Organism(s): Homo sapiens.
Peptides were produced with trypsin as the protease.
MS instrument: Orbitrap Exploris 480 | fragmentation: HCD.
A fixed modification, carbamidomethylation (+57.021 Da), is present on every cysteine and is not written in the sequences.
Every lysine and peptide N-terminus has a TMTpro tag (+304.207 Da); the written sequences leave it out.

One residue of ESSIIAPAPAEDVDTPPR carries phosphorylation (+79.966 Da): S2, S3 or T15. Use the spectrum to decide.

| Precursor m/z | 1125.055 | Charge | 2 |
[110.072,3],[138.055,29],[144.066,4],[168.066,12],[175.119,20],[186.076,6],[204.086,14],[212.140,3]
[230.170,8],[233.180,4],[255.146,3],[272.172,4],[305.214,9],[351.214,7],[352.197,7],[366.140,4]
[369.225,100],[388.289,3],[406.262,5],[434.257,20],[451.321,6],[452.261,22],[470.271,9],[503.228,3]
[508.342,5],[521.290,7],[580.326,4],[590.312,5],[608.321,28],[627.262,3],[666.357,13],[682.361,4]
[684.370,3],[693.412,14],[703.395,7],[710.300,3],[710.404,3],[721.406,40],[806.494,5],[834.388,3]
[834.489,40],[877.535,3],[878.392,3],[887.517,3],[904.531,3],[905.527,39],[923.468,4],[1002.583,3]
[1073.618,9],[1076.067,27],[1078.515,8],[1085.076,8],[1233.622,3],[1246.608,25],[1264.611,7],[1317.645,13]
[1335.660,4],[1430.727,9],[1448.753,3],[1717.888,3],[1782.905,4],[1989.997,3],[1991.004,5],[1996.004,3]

With the modification at T15, the peptide reads ESSIIAPAPAEDVDT(+79.97)PPR. For b4 at 721.406, b5 at 834.489 and b6 at 905.527, T15 gives a match and placement on S3 gives none. T15 fits b4 at 721.406, b5 at 834.489 and b6 at 905.527; the alternative, S2, fails to.

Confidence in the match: firm, 99%
Identified fragments: y1 175.119 | y2-NH3 255.146 | y2 272.172 | tag ion 305.214 | y3-H2O 351.214 | y3-NH3 352.197 | y3 369.225 | a1 406.262 | b1 434.257 | y4-H3PO4 452.261 | b2 521.290 | a3 580.326 | b3-H2O 590.312 | b3 608.321 | internal PAEDVD 627.262 | y6-H3PO4 666.357 | a4 693.412 | b4-H2O 703.395 | b4 721.406 | a5 806.494 | b5 834.489 | a6 877.535 | b6-H2O 887.517 | b6 905.527 | b7 1002.583 | b8 1073.618 | p-H3PO4(2+) 1076.067 | y10-H3PO4 1078.515 | y12-H3PO4 1246.608 | y13-H3PO4 1317.645 | y14-H3PO4 1430.727 | y17-H3PO4 1717.888 | b15-H3PO4 1782.905